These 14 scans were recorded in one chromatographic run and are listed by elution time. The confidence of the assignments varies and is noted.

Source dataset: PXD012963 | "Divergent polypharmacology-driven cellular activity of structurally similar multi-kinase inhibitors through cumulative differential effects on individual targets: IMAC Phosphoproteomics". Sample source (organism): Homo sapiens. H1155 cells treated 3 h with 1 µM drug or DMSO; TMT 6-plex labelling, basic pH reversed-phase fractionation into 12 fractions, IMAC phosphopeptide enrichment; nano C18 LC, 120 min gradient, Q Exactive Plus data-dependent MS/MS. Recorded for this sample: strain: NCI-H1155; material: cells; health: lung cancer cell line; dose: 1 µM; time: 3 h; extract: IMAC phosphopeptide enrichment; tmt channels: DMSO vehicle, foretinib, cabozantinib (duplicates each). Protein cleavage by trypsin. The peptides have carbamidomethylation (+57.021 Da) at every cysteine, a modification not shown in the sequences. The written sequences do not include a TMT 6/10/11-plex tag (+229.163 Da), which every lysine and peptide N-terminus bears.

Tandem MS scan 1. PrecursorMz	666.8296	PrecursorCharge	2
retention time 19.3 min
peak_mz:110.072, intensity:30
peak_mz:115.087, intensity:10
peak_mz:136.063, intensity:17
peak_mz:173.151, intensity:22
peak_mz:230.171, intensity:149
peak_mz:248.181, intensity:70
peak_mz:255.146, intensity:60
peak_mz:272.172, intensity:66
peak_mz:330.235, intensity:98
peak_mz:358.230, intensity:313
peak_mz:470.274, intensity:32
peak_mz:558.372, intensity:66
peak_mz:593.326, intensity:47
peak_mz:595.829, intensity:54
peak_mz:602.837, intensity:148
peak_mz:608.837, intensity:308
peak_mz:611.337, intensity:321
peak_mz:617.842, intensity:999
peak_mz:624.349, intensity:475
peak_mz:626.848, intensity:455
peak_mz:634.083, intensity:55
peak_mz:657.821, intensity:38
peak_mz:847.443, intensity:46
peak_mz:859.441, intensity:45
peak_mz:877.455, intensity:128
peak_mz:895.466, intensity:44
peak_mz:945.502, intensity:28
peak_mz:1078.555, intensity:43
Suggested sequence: QPSS[Phospho]PGPTPR
Estimated probability: 0.75
Competing matches: QPS[Phospho]SPGPTPR - 0.15
Fragment annotation, assuming the first: y2 (272.172), y4 (470.274), y6 (624.349), b1 (358.230), y2-17 (255.146), y9-98 (877.455), b4-98 (611.337), a1 (330.235), precursor-98^2 (617.842), precursor-18^2 (657.821), whole tag (230.171)

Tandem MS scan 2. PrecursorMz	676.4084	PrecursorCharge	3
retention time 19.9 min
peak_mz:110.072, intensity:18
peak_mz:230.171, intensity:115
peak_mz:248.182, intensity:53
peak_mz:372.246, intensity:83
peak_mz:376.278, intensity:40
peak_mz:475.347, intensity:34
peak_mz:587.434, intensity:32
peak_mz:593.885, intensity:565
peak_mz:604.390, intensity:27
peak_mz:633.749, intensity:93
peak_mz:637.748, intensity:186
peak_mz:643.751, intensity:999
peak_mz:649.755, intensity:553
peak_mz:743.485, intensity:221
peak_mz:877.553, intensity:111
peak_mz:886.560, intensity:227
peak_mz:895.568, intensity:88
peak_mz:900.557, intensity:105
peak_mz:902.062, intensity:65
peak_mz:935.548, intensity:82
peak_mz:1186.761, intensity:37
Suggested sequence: KSS[Phospho]PQKEVK
Estimated probability: 0.95
Fragment annotation: y1 (376.278), y2 (475.347), y3 (604.390), y6 (1186.761), y6^2 (593.885), b1 (587.434), b3-98 (743.485), b3-98^2 (372.246), precursor-98^3 (643.751), whole tag (230.171)

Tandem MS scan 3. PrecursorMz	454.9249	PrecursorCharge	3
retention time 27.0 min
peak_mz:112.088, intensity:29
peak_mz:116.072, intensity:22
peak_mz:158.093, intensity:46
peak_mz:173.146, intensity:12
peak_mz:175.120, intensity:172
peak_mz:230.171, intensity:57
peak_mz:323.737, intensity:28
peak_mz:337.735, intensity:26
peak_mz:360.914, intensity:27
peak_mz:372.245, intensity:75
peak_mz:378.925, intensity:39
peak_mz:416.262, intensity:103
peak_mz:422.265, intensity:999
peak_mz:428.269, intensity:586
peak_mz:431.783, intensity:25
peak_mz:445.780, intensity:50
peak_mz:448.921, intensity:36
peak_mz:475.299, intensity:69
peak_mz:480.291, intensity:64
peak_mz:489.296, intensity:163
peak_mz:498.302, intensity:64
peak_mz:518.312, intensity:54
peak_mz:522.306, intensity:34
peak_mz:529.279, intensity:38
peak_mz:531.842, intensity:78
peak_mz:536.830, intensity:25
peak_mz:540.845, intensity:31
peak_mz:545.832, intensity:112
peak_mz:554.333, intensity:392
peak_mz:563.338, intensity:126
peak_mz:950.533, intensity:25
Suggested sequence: unassigned

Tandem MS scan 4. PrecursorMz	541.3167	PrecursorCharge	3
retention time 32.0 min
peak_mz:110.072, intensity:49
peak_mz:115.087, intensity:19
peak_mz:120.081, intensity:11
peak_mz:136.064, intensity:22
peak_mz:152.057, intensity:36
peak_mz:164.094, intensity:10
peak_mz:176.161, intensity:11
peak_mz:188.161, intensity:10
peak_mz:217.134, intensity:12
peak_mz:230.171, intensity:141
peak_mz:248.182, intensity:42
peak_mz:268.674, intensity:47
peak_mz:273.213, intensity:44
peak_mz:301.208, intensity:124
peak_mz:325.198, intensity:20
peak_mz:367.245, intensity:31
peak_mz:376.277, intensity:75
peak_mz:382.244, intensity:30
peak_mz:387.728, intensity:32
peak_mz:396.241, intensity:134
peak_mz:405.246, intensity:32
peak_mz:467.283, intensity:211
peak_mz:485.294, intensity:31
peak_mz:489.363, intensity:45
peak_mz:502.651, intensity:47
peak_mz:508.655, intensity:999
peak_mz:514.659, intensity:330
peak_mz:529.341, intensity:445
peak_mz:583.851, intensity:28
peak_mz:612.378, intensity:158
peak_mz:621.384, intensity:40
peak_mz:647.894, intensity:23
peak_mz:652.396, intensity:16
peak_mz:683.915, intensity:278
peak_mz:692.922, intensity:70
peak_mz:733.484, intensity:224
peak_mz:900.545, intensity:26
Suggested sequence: APS[Phospho]PARPFLK
Estimated probability: 0.75
Fragment annotation: y1 (376.277), y2 (489.363), y4 (733.484), y4^2 (367.245), y7^2 (529.341), b1 (301.208), y9-98^2 (612.378), b3-98 (467.283), b6-98^2 (396.241), a1 (273.213), precursor-98^3 (508.655), PAR internal (325.198), immonium F (120.081), whole tag (230.171)

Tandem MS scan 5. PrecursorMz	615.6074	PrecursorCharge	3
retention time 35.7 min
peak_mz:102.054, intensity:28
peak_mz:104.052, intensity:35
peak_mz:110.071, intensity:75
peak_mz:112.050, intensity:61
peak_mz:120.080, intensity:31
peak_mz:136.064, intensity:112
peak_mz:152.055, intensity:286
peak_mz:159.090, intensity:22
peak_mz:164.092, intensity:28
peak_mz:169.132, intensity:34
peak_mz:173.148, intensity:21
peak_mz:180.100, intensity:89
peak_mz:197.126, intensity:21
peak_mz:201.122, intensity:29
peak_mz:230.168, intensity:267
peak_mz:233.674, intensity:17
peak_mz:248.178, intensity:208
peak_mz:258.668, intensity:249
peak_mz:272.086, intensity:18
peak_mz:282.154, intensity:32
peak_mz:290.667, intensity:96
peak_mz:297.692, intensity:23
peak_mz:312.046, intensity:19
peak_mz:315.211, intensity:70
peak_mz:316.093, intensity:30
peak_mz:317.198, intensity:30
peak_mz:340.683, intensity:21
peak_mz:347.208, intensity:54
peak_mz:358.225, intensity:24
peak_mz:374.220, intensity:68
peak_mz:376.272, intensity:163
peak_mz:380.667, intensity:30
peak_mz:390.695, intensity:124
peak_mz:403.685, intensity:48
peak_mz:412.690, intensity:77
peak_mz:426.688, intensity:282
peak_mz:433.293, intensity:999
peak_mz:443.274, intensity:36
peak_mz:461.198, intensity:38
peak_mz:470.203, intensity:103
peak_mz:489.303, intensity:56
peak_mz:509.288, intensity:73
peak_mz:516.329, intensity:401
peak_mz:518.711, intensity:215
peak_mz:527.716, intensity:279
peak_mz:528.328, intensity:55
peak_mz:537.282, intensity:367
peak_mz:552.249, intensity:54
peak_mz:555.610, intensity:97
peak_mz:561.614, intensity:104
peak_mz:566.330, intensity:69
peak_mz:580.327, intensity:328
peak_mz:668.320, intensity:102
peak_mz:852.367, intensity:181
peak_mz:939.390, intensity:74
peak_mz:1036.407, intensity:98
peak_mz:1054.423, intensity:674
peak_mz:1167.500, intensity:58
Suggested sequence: SGYMS[Phospho]DSDLM[Oxidation]GK
Estimated probability: 0.95
Fragment annotation: y1 (376.272), y2 (433.293), y3 (580.327), y3^2 (290.667), y4^2 (347.208), b1 (317.198), b2 (374.220), b3 (537.282), b4 (668.320), y3-64 (516.329), y3-64^2 (258.668), y3-17^2 (282.154), y4-64^2 (315.211), b6-98 (852.367), b7-98 (939.390), b8-98 (1054.423), b9-98 (1167.500), a3 (509.288), immonium M (104.052), whole tag (230.168)

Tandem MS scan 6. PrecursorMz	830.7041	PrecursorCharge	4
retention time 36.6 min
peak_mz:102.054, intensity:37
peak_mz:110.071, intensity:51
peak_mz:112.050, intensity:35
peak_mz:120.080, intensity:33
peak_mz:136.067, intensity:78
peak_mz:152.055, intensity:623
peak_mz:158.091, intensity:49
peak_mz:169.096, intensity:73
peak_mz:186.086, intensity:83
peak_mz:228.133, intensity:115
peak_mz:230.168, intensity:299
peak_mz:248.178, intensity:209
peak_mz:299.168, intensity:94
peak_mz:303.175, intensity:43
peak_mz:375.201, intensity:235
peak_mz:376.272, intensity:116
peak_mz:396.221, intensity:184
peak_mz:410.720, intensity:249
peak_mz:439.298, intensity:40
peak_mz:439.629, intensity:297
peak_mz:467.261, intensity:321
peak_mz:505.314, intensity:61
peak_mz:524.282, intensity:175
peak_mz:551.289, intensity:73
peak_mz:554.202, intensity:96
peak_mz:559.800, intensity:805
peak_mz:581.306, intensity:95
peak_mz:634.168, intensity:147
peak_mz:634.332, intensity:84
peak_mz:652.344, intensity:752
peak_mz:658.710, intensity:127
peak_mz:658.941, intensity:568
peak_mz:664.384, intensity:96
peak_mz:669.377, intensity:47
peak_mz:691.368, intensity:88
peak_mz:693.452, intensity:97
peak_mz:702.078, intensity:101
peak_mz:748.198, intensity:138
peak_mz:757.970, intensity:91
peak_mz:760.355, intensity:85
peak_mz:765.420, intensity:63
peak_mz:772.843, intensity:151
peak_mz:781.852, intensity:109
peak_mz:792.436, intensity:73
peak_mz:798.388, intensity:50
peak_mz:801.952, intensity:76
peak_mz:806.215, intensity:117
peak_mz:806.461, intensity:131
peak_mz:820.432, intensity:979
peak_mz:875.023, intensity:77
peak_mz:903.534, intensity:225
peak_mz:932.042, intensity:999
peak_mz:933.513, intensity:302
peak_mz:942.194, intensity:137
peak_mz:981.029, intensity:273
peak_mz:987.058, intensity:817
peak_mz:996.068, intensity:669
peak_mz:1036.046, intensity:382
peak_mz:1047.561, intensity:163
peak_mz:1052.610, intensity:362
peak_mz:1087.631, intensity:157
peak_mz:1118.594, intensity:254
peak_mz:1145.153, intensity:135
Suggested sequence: TYSAPAINAIQGGSFES[Phospho]PKKEK
Estimated probability: 0.98
Fragment annotation: y1 (376.272), y2 (505.314), y5^2 (658.941), y5^3 (439.629), y11^2 (981.029), b3 (581.306), b4 (652.344), b6 (820.432), b7 (933.513), b8 (1047.561), b9 (1118.594), y6-98^2 (693.452), y7-98^2 (757.970), y9-98^2 (875.023), y10-98^2 (903.534), y11-98^2 (932.042), y12-98^2 (996.068), y12-18^2 (1036.046), y13-98^2 (1052.610), y15-98^2 (1145.153), b4-18 (634.332), a6 (792.436), NA-28 internal (158.091), AP internal (169.096), NA internal (186.086), IN internal (228.133), AIN internal (299.168), PAIN internal (396.221), immonium E (102.054), immonium F (120.080), whole tag (230.168)

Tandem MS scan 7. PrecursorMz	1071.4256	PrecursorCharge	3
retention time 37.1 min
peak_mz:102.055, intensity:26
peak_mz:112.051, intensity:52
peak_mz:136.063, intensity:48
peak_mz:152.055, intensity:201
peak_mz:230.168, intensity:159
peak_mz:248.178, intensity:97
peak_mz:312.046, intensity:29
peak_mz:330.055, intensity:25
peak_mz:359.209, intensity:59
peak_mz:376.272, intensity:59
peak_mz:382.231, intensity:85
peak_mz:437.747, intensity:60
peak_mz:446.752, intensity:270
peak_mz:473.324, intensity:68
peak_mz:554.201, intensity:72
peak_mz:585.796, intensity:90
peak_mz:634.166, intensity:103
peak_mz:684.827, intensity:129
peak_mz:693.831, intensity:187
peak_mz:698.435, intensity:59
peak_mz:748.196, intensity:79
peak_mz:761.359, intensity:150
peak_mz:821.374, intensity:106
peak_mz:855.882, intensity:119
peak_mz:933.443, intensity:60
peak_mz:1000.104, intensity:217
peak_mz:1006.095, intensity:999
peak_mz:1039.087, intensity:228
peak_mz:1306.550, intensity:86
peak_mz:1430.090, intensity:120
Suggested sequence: ETWDTAEEDS[Phospho]GTDS[Phospho]EYDESGKSR
Estimated probability: 0.35
Competing matches: ETWDTAEEDS[Phospho]GTDSEYDES[Phospho]GKSR - 0.15; ETWDTAEEDS[Phospho]GT[Phospho]DSEYDESGKSR - 0.15; ETWDTAEEDS[Phospho]GTDSEYDESGKS[Phospho]R - 0.10
Fragment annotation, assuming the first: y5^2 (382.231), y6^2 (446.752), y8^2 (585.796), b1 (359.209), b4 (761.359), b6 (933.443), b9 (1306.550), y6-18^2 (437.747), y10-98^2 (684.827), y13-98^2 (821.374), immonium E (102.055), whole tag (230.168)

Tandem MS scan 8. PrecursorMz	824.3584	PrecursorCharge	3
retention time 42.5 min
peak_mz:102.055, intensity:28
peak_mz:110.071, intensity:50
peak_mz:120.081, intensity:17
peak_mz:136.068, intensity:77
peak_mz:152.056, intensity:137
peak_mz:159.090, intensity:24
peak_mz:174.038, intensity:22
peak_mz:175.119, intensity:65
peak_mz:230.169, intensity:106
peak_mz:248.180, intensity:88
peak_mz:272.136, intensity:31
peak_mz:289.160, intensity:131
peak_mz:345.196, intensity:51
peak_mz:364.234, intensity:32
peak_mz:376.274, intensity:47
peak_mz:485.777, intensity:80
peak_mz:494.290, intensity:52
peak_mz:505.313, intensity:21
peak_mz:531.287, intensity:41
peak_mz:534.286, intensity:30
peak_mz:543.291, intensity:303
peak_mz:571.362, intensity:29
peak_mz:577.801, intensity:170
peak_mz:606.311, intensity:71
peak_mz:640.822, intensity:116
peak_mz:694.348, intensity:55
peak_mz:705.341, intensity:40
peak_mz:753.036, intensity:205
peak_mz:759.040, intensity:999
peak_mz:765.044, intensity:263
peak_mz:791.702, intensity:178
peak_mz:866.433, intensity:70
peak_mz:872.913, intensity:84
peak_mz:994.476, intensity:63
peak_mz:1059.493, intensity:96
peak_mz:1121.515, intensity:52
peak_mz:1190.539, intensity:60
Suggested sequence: DILRNEDS[Phospho]GS[Phospho]ETAYLENR
Estimated probability: 0.95
Fragment annotation: y1 (175.119), y2 (289.160), y4 (531.287), y5 (694.348), y7 (866.433), b1 (345.196), b3 (571.362), b4^2 (364.234), b6^2 (485.777), b7^2 (543.291), y2-17 (272.136), y10-98 (1121.515), b7-18^2 (534.286), b8-98^2 (577.801), b9-98^2 (606.311), precursor-98^3 (791.702), immonium E (102.055), whole tag (230.169)

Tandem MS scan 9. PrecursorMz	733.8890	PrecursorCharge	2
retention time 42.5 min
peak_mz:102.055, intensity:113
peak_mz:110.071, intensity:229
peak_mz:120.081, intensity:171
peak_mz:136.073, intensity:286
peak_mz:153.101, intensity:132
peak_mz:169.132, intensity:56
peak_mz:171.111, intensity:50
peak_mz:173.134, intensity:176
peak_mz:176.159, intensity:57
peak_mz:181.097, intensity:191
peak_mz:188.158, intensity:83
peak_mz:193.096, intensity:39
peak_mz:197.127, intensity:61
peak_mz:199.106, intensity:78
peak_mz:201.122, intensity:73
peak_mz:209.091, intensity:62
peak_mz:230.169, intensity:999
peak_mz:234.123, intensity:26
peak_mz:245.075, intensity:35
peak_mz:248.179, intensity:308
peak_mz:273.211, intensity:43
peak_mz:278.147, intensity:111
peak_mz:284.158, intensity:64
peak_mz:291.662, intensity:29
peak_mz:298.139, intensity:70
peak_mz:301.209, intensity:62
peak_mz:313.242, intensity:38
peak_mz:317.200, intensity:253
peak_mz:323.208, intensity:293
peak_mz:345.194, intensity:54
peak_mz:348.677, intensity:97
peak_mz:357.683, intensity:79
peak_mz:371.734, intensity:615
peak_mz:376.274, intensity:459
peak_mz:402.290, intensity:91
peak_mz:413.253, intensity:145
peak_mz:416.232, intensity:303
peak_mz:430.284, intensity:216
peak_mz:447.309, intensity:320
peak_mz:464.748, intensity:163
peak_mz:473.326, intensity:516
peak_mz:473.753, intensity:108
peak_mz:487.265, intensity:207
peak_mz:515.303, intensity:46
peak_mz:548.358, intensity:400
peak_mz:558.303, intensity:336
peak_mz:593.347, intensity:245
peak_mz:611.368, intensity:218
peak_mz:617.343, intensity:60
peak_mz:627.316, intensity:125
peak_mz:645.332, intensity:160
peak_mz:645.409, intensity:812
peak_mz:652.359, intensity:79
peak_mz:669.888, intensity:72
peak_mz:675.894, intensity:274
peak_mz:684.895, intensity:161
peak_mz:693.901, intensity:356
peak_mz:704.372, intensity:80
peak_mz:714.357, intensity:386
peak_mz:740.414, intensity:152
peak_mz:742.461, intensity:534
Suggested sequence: SIYFSS[Phospho]PK
Estimated probability: 0.80
Competing matches: SIYFS[Phospho]SPK - 0.20
Fragment annotation, assuming the first: y1 (376.274), y2 (473.326), b1 (317.200), b2 (430.284), b3 (593.347), b4 (740.414), a2 (402.290), precursor-98^2 (684.895), immonium F (120.081), immonium Y (136.073), whole tag (230.169)

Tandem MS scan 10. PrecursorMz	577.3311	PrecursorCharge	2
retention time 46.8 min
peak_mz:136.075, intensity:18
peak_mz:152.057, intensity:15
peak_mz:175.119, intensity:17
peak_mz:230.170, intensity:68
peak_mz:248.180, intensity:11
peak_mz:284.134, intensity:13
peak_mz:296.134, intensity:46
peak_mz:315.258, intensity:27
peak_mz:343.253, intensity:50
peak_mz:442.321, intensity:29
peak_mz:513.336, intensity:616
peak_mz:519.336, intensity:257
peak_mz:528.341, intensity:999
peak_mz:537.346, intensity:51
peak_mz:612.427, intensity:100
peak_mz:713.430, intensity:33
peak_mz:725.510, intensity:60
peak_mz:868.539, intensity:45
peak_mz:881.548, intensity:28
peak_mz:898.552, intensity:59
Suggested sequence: LVGIISS[Phospho]R
Estimated probability: 0.45
Competing matches: LVGIIS[Phospho]SR - 0.40
Fragment annotation, assuming the first: y1 (175.119), b1 (343.253), b2 (442.321), b4 (612.427), b5 (725.510), y7-98 (713.430), a1 (315.258), precursor-98^2 (528.341), whole tag (230.170)

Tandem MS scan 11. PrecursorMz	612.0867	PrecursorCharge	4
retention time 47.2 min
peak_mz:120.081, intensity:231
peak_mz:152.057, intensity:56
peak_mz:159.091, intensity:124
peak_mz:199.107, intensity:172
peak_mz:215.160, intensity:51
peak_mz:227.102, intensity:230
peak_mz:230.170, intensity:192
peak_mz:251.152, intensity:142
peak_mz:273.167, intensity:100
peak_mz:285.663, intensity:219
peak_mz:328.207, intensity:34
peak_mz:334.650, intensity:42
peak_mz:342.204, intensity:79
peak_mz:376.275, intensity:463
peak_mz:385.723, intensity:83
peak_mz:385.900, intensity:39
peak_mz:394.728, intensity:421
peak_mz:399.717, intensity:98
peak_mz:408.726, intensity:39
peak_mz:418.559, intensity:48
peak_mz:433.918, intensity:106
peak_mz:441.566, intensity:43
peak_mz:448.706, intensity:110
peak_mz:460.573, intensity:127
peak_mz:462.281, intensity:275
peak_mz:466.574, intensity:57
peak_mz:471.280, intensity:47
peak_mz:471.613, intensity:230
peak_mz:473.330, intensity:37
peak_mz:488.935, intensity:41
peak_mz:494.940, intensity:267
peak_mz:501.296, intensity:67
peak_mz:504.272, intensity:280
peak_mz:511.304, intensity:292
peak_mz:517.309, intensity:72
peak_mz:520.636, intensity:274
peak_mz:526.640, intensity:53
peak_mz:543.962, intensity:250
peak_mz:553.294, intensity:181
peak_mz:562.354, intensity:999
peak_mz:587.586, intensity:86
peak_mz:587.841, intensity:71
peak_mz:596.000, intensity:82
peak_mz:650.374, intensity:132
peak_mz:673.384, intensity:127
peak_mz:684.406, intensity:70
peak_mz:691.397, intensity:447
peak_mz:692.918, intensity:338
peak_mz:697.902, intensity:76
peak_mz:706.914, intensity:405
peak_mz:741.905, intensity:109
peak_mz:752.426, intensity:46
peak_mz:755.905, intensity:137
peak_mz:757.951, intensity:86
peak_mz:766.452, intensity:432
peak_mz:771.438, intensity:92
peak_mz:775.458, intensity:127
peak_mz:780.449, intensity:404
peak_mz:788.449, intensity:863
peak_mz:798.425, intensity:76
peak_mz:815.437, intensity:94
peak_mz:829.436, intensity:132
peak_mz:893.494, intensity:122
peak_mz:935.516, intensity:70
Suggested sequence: RDS[Phospho]LDKSGLFPEWK
Estimated probability: 0.99
Fragment annotation: y1 (376.275), y2 (562.354), y3 (691.397), y4 (788.449), y4^2 (394.728), y5 (935.516), y9^2 (775.458), y9^3 (517.309), b2 (501.296), b2^2 (251.152), b3^2 (334.650), b5^2 (448.706), b6^3 (418.559), b8^3 (466.574), b9^2 (755.905), b9^3 (504.272), b10^2 (829.436), b10^3 (553.294), y2-17^2 (273.167), y3-18 (673.384), y4-18^2 (385.723), y9-18^2 (766.452), b3-98^2 (285.663), b4-98^2 (342.204), b5-98 (798.425), b5-98^2 (399.717), b8-98^2 (650.374), b9-98^2 (706.914), b10-98^2 (780.449), b12-98^2 (893.494), precursor-98^4 (587.586), PE-28 internal (199.107), PE internal (227.102), immonium F (120.081), immonium W (159.091), whole tag (230.170), precursor-98^4 iso1 (587.841)

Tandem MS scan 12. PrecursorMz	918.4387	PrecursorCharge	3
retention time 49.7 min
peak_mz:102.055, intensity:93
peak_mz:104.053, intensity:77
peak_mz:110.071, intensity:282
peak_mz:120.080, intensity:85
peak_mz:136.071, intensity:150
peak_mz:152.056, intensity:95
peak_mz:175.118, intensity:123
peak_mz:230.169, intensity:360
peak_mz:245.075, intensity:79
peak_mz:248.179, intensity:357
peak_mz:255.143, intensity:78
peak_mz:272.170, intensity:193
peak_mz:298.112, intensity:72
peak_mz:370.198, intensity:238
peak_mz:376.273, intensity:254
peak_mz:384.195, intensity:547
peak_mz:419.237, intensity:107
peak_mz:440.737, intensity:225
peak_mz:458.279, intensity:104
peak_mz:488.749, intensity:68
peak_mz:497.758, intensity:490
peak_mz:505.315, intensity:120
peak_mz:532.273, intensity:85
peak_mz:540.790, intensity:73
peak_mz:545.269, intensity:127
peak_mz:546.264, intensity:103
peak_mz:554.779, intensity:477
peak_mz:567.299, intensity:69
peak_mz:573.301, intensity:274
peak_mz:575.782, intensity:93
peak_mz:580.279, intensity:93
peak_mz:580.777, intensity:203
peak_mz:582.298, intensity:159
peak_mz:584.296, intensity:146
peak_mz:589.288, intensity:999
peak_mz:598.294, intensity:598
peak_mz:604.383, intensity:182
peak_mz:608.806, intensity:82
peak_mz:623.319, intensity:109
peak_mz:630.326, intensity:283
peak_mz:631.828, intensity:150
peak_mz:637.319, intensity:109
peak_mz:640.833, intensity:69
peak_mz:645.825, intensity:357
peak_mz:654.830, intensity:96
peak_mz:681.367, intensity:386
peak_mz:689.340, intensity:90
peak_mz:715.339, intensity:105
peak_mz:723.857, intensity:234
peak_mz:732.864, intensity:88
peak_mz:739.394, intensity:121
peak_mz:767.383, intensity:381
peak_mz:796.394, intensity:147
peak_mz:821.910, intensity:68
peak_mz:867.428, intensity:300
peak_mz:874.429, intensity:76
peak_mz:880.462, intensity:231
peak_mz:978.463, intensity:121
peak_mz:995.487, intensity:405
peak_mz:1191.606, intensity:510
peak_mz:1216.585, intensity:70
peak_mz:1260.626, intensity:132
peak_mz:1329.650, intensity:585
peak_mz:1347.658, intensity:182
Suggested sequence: LDDGHLNNSLSS[Phospho]PVQADVYFPR
Estimated probability: 0.90
Competing matches: LDDGHLNNSLS[Phospho]SPVQADVYFPR - 0.05
Fragment annotation, assuming the first: y1 (175.118), y2 (272.170), y3 (419.237), y4 (582.298), y5 (681.367), y6 (796.394), y7 (867.428), y8 (995.487), y10 (1191.606), b2 (458.279), b3 (573.301), b4 (630.326), b5 (767.383), b5^2 (384.195), b6 (880.462), b6^2 (440.737), b7^2 (497.758), b8^2 (554.779), b9^2 (598.294), b10^2 (654.830), y2-17 (255.143), y8-17 (978.463), y11-98 (1260.626), y12-98 (1347.658), b7-18^2 (488.749), b8-17^2 (546.264), b9-18^2 (589.288), b10-18^2 (645.825), b11-18^2 (689.340), b12-98^2 (732.864), immonium H (110.071), immonium F (120.080), whole tag (230.169)

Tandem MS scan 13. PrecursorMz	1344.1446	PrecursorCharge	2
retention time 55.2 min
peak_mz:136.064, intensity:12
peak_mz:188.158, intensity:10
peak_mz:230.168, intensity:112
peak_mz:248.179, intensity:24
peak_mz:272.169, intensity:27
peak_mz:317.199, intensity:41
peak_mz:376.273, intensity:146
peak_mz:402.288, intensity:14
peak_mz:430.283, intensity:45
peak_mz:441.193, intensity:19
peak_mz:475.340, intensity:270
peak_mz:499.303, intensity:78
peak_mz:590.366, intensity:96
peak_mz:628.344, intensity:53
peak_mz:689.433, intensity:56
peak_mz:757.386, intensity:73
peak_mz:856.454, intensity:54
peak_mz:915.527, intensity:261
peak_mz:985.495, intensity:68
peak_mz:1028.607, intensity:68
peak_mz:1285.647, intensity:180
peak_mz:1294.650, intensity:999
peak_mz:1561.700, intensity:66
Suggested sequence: SLS[Phospho]EEVESSESGELPEVDVK
Estimated probability: 0.99
Fragment annotation: y1 (376.273), y2 (475.340), y3 (590.366), y4 (689.433), y6 (915.527), y7 (1028.607), b1 (317.199), b2 (430.283), b3-98 (499.303), b4-98 (628.344), b5-98 (757.386), b6-98 (856.454), b7-98 (985.495), b13-98 (1561.700), a2 (402.288), PEVD internal (441.193), whole tag (230.168)

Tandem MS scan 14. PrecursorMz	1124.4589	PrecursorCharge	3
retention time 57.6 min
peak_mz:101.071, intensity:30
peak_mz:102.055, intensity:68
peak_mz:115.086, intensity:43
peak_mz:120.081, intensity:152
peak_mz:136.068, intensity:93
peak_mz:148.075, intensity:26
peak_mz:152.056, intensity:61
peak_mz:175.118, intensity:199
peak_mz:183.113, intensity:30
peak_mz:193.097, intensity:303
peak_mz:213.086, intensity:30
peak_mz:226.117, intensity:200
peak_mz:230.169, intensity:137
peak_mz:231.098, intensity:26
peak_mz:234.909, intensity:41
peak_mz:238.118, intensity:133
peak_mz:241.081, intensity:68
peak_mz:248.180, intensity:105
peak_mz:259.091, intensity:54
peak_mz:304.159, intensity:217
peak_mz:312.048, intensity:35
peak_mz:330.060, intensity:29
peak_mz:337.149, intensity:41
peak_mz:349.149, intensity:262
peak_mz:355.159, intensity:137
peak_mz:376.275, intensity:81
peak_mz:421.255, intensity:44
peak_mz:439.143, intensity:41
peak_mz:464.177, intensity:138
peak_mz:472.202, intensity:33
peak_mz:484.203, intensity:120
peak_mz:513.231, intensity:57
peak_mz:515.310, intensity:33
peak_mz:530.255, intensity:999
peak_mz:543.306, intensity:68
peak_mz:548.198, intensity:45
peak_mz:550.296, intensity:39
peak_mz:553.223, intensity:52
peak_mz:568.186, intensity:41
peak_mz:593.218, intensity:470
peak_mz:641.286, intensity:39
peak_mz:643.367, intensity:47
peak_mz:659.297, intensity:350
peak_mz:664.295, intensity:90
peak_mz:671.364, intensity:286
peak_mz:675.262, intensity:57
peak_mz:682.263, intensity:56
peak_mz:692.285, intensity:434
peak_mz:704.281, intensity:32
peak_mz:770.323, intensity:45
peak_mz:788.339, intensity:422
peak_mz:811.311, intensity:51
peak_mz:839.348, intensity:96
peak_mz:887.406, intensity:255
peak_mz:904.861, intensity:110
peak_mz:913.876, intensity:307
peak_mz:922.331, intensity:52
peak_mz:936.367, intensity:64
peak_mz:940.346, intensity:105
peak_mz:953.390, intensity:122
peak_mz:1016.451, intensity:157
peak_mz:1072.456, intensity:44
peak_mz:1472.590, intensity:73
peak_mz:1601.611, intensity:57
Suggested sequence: no confident match